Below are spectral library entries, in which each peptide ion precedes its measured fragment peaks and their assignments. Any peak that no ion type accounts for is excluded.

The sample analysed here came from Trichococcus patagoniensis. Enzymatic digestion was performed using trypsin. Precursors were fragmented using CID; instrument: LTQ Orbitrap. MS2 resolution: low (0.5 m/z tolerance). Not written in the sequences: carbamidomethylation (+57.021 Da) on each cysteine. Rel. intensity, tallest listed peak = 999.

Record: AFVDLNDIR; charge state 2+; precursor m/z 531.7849
218.86/478 (b2)
522.49/802 (prec-H2O^2)
546.01/450 (b5)
745.16/385 (y6)
844.36/999 (y7)
How sure: 0.95